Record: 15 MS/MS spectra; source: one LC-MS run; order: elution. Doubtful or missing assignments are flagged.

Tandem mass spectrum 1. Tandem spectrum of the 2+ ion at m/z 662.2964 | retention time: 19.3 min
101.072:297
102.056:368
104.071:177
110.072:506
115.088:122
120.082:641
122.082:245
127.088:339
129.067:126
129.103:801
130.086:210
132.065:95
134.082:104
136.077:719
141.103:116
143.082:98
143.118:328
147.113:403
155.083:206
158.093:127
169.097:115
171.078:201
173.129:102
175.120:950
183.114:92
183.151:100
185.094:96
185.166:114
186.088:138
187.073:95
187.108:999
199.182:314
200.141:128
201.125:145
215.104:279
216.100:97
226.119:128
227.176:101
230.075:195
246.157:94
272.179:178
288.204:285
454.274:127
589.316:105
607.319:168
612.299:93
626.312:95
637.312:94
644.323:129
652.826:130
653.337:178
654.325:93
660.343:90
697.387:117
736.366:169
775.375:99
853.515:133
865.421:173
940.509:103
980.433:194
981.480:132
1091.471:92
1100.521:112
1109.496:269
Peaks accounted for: [(175.120, "y1 +R"), (288.204, "y2 +I"), (607.319, "y4 +TW[Dioxidation]"), (736.366, "y5 +E"), (865.421, "y6 +E"), (980.433, "y7 +D"), (1109.496, "y8 +E"), (215.104, "b2 +DV"), (158.093, "y1-NH3"), (589.316, "y4-H2O"), (1091.471, "y8-H2O"), (187.108, "a2"), (102.056, "E immonium")]
Best hit: DVEDEETW[Dioxidation]IR (confidence 90%)
Theoretical neutral mass: 1322.5626 Da; Explained intensity: 30%; Organism: Homo sapiens

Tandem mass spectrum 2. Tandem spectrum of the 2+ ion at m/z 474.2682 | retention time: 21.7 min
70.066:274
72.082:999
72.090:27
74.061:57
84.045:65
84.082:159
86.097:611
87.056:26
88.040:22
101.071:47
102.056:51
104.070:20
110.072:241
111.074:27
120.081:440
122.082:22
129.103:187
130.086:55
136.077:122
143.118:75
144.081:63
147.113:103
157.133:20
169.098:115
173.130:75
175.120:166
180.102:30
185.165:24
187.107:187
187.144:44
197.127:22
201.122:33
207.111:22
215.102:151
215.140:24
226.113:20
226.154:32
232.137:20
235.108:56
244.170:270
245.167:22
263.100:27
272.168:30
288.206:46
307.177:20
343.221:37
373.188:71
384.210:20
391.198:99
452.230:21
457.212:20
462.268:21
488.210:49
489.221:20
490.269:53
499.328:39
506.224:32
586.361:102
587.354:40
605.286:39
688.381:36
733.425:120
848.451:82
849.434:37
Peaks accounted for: [(147.113, "y1 +K"), (244.170, "y2 +P"), (499.328, "y4 +K[Formyl]V"), (586.361, "y5 +S"), (733.425, "y6 +F"), (848.451, "y7 +D"), (215.102, "b2 +VD"), (605.286, "b5 +FSK[Formyl]"), (129.103, "y1-H2O"), (130.086, "y1-NH3"), (226.154, "y2-H2O"), (187.107, "a2"), (197.127, "VP internal"), (235.108, "FS internal"), (373.188, "FSK[Formyl]-H2O internal"), (391.198, "FSK[Formyl] internal"), (490.269, "FSK[Formyl]V internal"), (506.224, "DFSK[Formyl] internal"), (70.066, "P immonium"), (72.082, "V immonium"), (84.082, "K-NH3 immonium"), (88.040, "D immonium"), (120.081, "F immonium")]
Best hit: VDFSK[Formyl]VPK (confidence 90%)
Theoretical neutral mass: 946.5124 Da; Explained intensity: 59%; Organism: Homo sapiens

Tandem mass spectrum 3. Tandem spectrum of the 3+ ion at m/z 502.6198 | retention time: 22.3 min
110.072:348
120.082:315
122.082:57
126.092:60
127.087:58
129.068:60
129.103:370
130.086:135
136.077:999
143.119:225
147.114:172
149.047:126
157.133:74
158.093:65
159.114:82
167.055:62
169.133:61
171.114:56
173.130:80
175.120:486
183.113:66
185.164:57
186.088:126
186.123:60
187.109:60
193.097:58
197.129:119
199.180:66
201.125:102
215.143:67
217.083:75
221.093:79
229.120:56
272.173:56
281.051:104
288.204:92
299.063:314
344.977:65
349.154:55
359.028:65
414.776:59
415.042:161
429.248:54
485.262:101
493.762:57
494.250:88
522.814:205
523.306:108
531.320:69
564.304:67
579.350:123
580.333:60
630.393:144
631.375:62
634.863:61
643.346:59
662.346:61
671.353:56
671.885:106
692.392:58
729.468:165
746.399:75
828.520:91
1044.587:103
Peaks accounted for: [(175.120, "y1 +R"), (531.320, "y4 +VK[Methyl]D"), (630.393, "y5 +V"), (729.468, "y6 +V"), (828.520, "y7 +V"), (414.776, "y7++"), (1044.587, "y9 +SE"), (522.814, "y9++"), (579.350, "y10++ +I"), (671.885, "y12++ +GQ"), (221.093, "b2 +YG"), (349.154, "b3 +Q"), (158.093, "y1-NH3"), (634.863, "y11-NH3++"), (193.097, "a2"), (136.077, "Y immonium")]
Best hit: YGQISEVVVVK[Methyl]DR (confidence 70%); else YGQISEVVVVKD[Methyl]R (confidence 15%)
Organism: Homo sapiens

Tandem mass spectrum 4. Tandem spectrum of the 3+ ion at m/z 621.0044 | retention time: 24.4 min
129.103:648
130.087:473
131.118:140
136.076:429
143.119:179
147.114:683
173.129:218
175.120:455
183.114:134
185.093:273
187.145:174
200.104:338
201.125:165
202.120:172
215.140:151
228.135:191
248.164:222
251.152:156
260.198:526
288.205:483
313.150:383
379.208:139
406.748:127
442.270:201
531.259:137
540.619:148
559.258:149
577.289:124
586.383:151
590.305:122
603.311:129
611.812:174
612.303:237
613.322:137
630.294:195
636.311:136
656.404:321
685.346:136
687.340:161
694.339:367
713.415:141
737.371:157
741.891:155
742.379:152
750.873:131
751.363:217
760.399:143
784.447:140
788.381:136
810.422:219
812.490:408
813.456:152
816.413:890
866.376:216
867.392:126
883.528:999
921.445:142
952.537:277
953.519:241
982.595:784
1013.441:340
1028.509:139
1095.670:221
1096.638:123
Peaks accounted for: [(147.114, "y1 +K"), (248.164, "y2 +T"), (685.346, "y11++"), (741.891, "y12++ +L"), (810.422, "y13++ +H"), (540.619, "y13+++"), (379.208, "b3 +LQH"), (921.445, "b7"), (694.339, "b11++"), (750.873, "b12++ +I"), (129.103, "y1-H2O"), (130.087, "y1-NH3")]
Best hit: LQHLENE[Carbamidomethyl]LTHDIITK (confidence 35%); else LQHLE[Carbamidomethyl]NELTHDIITK (confidence 30%); else LQHLENELTH[Carbamidomethyl]DIITK (confidence 10%)

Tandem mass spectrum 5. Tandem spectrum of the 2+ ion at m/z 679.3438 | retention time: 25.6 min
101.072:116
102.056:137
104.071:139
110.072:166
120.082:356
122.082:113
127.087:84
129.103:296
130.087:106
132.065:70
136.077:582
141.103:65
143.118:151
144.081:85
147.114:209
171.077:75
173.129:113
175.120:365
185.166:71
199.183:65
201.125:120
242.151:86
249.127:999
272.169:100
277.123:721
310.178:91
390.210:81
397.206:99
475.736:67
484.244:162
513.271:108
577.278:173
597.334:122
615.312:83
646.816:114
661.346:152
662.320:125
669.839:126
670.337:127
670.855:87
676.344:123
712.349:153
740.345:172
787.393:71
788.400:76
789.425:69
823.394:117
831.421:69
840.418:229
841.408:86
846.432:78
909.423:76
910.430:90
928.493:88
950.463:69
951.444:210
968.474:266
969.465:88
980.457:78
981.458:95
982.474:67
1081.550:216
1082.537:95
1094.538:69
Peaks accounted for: [(147.114, "y1 +K"), (310.178, "y2 +Y"), (397.206, "y3 +S"), (484.244, "y4 +S"), (597.334, "y5 +L"), (712.349, "y6 +D"), (840.418, "y7 +Q"), (968.474, "y8 +Q"), (1081.550, "y9 +L"), (277.123, "b2 +M[Dioxidation]L"), (390.210, "b3 +L"), (129.103, "y1-H2O"), (130.087, "y1-NH3"), (823.394, "y7-NH3"), (950.463, "y8-H2O"), (951.444, "y8-NH3"), (475.736, "y8-H2O++"), (249.127, "a2"), (670.337, "p-H2O++"), (173.129, "LS-CO internal"), (201.125, "LS internal"), (242.151, "LQ internal"), (101.072, "Q immonium"), (136.077, "Y immonium")]
Best hit: M[Dioxidation]LLQQDLSSYK (confidence 85%)
Theoretical neutral mass: 1356.6595 Da; Explained intensity: 54%

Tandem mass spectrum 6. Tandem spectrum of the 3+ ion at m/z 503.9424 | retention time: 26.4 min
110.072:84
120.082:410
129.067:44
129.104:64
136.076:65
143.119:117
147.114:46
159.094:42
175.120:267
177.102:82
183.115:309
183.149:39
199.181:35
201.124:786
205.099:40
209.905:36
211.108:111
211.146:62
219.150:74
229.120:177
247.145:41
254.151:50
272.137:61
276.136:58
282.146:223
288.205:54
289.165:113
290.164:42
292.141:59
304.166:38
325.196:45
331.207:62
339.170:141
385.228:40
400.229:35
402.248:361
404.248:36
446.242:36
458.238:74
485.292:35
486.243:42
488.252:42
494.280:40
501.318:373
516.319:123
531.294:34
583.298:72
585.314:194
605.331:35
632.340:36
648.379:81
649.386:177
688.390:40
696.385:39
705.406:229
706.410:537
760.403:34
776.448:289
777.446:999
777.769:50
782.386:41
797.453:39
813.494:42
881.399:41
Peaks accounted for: [(175.120, "y1 +R"), (288.205, "y2 +L"), (516.319, "y4 +EV"), (632.340, "y10++"), (247.145, "b2 +VF"), (605.331, "b5 +K[Methyl]TD"), (881.399, "b7 +M[Oxidation]E"), (219.150, "a2"), (120.082, "F immonium")]
Best hit: VFK[Methyl]TDM[Oxidation]ELEVLR (confidence 30%); else VFKTD[Methyl]M[Oxidation]ELEVLR (confidence 5%)

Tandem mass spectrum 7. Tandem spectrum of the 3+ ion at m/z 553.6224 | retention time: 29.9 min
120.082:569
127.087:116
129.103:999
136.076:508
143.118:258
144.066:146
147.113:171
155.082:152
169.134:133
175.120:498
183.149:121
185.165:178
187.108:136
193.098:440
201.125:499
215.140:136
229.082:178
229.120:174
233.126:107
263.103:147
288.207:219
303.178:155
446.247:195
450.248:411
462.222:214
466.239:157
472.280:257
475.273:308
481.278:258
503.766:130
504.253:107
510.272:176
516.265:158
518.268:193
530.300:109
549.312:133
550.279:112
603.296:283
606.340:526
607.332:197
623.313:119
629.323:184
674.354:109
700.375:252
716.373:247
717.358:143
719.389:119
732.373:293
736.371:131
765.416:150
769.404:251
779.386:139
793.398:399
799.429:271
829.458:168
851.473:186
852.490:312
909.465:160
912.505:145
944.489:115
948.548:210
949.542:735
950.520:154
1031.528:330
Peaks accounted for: [(175.120, "y1 +R"), (303.178, "y3 +AG"), (450.248, "y4 +F"), (549.312, "y5 +V"), (606.340, "y6 +G"), (769.404, "y7 +Y"), (510.272, "b4"), (607.332, "b5 +P"), (736.371, "b6 +E"), (793.398, "b7 +G"), (120.082, "F immonium"), (136.076, "Y immonium")]
Best hit: K[Methyl]FYGPEGPYGVFAGR (confidence 65%); else KFYGPE[Methyl]GPYGVFAGR (confidence 5%)

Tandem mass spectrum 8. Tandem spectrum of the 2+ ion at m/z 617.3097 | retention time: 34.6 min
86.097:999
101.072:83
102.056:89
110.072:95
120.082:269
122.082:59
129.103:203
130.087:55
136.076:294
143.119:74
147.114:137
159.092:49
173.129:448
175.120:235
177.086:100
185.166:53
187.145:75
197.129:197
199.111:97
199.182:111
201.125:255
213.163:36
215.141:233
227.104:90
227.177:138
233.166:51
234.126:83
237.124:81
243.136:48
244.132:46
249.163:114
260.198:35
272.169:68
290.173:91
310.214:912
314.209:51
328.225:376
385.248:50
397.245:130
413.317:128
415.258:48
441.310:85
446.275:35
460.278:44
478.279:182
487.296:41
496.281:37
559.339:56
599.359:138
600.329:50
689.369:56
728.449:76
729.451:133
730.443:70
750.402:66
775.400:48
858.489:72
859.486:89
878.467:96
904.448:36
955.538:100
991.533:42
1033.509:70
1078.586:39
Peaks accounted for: [(147.114, "y1 +K"), (260.198, "y2 +L"), (446.275, "y3 +W"), (775.400, "y6 +AQ[Deamidated]E"), (904.448, "y7 +E"), (201.125, "b2 +SL"), (129.103, "y1-H2O"), (130.087, "y1-NH3"), (173.129, "a2"), (86.097, "L/I immonium"), (102.056, "E immonium"), (159.092, "W immonium")]
Best hit: SLEEAQ[Deamidated]EWLK (confidence 75%)

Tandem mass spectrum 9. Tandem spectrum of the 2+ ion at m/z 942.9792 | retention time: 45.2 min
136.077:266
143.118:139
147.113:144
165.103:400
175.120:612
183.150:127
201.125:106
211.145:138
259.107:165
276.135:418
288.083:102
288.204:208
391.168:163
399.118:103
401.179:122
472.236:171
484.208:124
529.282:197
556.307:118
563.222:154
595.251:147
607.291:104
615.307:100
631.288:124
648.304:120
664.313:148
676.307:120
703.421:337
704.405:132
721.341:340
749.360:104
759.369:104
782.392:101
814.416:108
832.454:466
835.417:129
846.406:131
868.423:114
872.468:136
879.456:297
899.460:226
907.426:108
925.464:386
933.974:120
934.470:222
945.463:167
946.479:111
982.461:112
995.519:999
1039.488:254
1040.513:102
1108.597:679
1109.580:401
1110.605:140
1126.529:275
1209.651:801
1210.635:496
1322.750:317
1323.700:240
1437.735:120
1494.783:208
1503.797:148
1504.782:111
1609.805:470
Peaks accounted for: [(175.120, "y1 +R"), (288.204, "y2 +L"), (703.421, "y6"), (832.454, "y7 +Q[Deamidated]"), (995.519, "y8 +Y"), (1108.597, "y9 +L"), (1209.651, "y10 +T"), (1322.750, "y11 +L"), (1437.735, "y12 +D"), (1494.783, "y13 +G"), (1609.805, "y14 +D"), (276.135, "b2 +FQ"), (391.168, "b3 +D"), (676.307, "b6 +GDL"), (259.107, "b2-NH3"), (648.304, "a6"), (933.974, "p-H2O++"), (934.470, "p-NH3++"), (288.083, "DGD internal"), (136.077, "Y immonium")]
Best hit: FQDGDLTLYQ[Deamidated]SNTILR (confidence 70%); else FQDGDLTLYQSN[Deamidated]TILR (confidence 25%)
Organism: Homo sapiens

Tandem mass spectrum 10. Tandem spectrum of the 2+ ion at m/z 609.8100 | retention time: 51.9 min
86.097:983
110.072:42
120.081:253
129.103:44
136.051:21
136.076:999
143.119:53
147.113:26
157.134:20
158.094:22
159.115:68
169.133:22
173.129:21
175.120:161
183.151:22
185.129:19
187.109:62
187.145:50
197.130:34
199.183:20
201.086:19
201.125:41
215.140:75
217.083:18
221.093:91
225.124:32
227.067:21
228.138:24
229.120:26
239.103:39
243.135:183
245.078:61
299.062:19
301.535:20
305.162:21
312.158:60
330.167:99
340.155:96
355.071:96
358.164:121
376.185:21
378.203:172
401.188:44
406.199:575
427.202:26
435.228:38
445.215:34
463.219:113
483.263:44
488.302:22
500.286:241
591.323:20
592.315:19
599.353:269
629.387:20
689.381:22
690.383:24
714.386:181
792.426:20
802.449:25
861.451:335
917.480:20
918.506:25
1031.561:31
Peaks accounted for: [(175.120, "y1 +R"), (500.286, "y4 +PVE"), (599.353, "y5 +V"), (714.386, "y6 +D"), (861.451, "y7 +F"), (245.078, "b2 +[Formyl]-DT"), (358.164, "b3 +I"), (158.094, "y1-NH3"), (483.263, "y4-NH3"), (227.067, "b2-H2O"), (340.155, "b3-H2O"), (217.083, "a2"), (330.167, "a3"), (169.133, "VP-CO internal"), (187.145, "TI-CO internal"), (197.130, "VP internal"), (201.125, "VE-CO internal"), (215.140, "TI internal"), (229.120, "VE internal"), (312.158, "DVP internal"), (376.185, "IFD internal"), (86.097, "L/I immonium"), (120.081, "F immonium")]
Best hit: [Formyl]-DTIFDVPVER (confidence 85%)
Theoretical neutral mass: 1217.5928 Da; Explained intensity: 50%; Organism: Homo sapiens

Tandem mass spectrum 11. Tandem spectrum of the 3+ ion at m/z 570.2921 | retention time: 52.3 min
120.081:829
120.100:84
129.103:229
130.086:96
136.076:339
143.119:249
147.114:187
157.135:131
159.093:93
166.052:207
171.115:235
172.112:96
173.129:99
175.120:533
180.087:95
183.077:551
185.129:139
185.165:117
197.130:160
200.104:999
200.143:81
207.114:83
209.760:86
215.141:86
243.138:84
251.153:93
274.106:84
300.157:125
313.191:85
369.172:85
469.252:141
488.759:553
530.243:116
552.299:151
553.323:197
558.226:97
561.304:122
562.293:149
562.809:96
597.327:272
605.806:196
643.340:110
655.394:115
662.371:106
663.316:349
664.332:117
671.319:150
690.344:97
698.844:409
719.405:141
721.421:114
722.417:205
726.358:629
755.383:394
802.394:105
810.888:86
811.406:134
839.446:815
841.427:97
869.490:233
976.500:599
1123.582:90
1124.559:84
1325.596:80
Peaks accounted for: [(175.120, "y1 +R"), (469.252, "y3 +FF"), (597.327, "y4 +Q"), (726.358, "y5 +Q[Deamidated]"), (839.446, "y6 +L"), (976.500, "y7 +H"), (488.759, "y7++"), (1123.582, "y8 +F"), (562.293, "y8++"), (605.806, "y9++ +S"), (663.316, "y10++ +D"), (698.844, "y11++ +A"), (755.383, "y12++ +L"), (200.104, "b2 +AQ"), (313.191, "b3 +L"), (810.888, "y13-NH3++"), (183.077, "b2-NH3"), (172.112, "a2"), (157.135, "LA-CO internal"), (185.129, "LA internal"), (251.153, "HL internal"), (274.106, "ADS internal"), (300.157, "LAD internal"), (120.081, "F immonium")]
Best hit: AQLADSFHLQ[Deamidated]QFFR (confidence 90%); else AQLADSFHLQQ[Deamidated]FFR (confidence 5%)
Theoretical neutral mass: 1707.8369 Da; Explained intensity: 61%; Organism: Homo sapiens

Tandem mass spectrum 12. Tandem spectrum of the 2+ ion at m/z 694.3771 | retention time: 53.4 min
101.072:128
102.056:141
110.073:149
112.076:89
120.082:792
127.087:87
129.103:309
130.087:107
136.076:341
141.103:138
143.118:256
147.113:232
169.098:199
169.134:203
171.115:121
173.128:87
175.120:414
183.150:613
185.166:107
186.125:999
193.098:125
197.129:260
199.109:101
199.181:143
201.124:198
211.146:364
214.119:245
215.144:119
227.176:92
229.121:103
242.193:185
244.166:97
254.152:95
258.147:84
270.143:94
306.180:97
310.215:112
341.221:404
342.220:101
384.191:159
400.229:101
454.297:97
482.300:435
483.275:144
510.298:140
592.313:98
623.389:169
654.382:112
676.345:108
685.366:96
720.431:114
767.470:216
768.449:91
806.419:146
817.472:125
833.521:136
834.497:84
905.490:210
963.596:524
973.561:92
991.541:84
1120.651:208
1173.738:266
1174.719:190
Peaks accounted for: [(175.120, "y1 +R"), (400.229, "y3 +PQ"), (806.419, "y7"), (905.490, "y8 +V"), (270.143, "b2 +[Formyl]-IQ"), (384.191, "b3 +N"), (685.366, "p-H2O++"), (101.072, "Q immonium"), (120.082, "F immonium")]
Best hit: [Formyl]-IQNVVTSFAPQR (confidence 55%)

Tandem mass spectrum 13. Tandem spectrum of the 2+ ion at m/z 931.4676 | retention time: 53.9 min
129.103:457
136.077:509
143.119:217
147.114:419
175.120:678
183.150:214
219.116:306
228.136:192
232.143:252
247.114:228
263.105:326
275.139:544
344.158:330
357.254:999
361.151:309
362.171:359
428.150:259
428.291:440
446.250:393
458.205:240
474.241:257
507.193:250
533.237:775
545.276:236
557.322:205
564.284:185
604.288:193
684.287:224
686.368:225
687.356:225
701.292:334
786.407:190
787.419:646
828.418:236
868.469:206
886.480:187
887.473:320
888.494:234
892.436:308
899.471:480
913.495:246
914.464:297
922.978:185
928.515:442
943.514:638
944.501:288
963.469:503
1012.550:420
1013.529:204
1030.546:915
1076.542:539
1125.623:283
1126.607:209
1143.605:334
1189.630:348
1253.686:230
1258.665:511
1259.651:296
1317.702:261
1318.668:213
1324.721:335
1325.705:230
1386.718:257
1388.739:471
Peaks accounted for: [(147.114, "y1 +K"), (357.254, "y3 +PL"), (428.291, "y4 +A"), (557.322, "y5 +E"), (686.368, "y6 +E"), (787.419, "y7 +T"), (886.480, "y8 +V"), (943.514, "y9 +G"), (1030.546, "y10 +S"), (1143.605, "y11 +L"), (1258.665, "y12 +D"), (1386.718, "y14 +GA"), (275.139, "b2 +[Formyl]-VF"), (362.171, "b3 +S"), (533.237, "b5 +NG"), (129.103, "y1-H2O"), (868.469, "y8-H2O"), (1012.550, "y10-H2O"), (1013.529, "y10-NH3"), (1125.623, "y11-H2O"), (1126.607, "y11-NH3"), (344.158, "b3-H2O"), (458.205, "b4-H2O"), (701.292, "b7-H2O")]
Best hit: [Formyl]-VFSNGADLSGVTEEAPLK (confidence 85%)
Theoretical neutral mass: 1860.9105 Da; Explained intensity: 46%; Organism: Homo sapiens

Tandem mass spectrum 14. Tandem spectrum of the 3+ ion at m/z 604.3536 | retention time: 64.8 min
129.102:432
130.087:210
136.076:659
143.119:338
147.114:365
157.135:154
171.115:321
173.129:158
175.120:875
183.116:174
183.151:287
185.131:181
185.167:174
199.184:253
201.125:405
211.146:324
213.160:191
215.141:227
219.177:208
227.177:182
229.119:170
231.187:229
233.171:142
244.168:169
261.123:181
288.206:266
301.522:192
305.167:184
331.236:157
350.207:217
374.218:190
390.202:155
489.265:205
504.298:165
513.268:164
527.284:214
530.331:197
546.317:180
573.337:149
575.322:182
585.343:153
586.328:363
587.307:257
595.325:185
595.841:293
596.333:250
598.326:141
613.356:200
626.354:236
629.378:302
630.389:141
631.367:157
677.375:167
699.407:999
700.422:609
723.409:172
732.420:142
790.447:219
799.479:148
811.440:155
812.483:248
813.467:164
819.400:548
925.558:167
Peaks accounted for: [(147.114, "y1 +K"), (390.202, "y3 +NQ[Deamidated]"), (489.265, "y4 +V"), (699.407, "y6 +PL"), (350.207, "y6++"), (812.483, "y7 +L"), (925.558, "y8 +L"), (185.131, "b2 +IA"), (527.284, "b6"), (626.354, "b7 +V"), (723.409, "b8 +P"), (129.102, "y1-H2O"), (130.087, "y1-NH3"), (157.135, "a2"), (136.076, "Y immonium")]
Best hit: IAEVGGVPYLLPLVNQ[Deamidated]K (confidence 70%); else IAEVGGVPYLLPLVN[Deamidated]QK (confidence 25%)
Organism: Homo sapiens

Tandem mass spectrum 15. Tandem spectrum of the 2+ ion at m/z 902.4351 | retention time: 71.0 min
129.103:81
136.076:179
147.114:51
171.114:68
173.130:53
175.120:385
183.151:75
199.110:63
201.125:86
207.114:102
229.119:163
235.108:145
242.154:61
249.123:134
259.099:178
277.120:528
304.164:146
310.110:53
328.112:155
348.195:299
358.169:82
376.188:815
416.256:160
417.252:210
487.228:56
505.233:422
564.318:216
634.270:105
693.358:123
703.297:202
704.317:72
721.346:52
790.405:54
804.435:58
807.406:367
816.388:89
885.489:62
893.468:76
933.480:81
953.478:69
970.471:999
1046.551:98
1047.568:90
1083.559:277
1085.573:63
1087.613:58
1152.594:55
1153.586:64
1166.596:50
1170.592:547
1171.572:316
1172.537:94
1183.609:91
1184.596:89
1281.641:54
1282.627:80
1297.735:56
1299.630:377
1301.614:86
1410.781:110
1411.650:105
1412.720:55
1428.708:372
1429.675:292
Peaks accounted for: [(175.120, "y1 +R"), (304.164, "y2 +E"), (417.252, "y3 +L"), (564.318, "y4 +F"), (693.358, "y5 +E"), (807.406, "y6 +N"), (970.471, "y7 +Y"), (1083.559, "y8 +I"), (1170.592, "y9 +S"), (1299.630, "y10 +E"), (277.120, "b2 +[Formyl]-TF"), (376.188, "b3 +V"), (505.233, "b4 +E"), (634.270, "b5 +E"), (1411.650, "y11-NH3"), (487.228, "b4-H2O"), (703.297, "b6-H2O"), (816.388, "b7-H2O"), (249.123, "a2"), (348.195, "a3"), (173.130, "SI-CO internal"), (201.125, "SI internal"), (229.119, "VE internal"), (136.076, "Y immonium")]
Best hit: [Formyl]-TFVEESIYNEFLER (confidence 85%)
Theoretical neutral mass: 1802.8363 Da; Explained intensity: 63%; Organism: Homo sapiens

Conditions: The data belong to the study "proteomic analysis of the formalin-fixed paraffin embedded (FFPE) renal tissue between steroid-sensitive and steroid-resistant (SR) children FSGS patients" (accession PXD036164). Species of origin: Homo sapiens. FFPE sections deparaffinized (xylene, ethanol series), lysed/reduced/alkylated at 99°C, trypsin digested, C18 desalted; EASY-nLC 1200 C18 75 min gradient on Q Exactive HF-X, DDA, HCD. Conditions of this sample: material: kidney biopsy, formalin-fixed paraffin-embedded; clinical group: focal segmental glomerulosclerosis (children). Digestion of the proteins employed trypsin. Frag. method: HCD.